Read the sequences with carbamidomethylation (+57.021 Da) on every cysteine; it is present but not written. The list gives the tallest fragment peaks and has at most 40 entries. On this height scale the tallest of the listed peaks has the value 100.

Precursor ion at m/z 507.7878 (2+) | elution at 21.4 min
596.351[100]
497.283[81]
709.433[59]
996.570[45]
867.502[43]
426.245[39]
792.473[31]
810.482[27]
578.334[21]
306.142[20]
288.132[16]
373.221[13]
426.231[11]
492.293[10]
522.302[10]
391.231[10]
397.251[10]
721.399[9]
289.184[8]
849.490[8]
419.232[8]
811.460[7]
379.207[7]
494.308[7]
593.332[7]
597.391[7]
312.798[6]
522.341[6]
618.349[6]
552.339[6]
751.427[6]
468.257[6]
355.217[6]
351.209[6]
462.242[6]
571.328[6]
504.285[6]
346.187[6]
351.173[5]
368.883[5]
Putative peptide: FGTLVAHAAK, 0.99
Molecular formula: C47H75N13O12 | Monoisotopic mass: 1013.5658 Da | Precursor error: -4.7 ppm | Intensity explained: 67% | Bond coverage: 7 of 9 | Taxon: Caulobacter vibrioides | Measured neutral mass: 1013.561 Da | Specificity: one end was not made by the enzyme | Order not fixed by the main ion series: A8-K10
Ion assignments:
m/z 289.184: y3
m/z 426.245: y4
m/z 497.283: y5
m/z 596.351: y6
m/z 709.433: y7
m/z 355.217: y7++
m/z 810.482: y8
m/z 867.502: y9
m/z 306.142: b3
m/z 419.232: b4
m/z 792.473: y8-H2O
m/z 849.490: y9-H2O
m/z 288.132: b3-H2O
m/z 571.328: b6-H2O
m/z 391.231: a4
m/z 379.207: int. VAHA

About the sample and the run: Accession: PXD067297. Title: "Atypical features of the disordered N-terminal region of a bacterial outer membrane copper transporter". organism=Caulobacter vibrioides NA1000. Recorded for this sample: strain: NA1000; medium: PYE. Proteolysis was carried out with trypsin. The spectra were recorded on timsTOF Pro.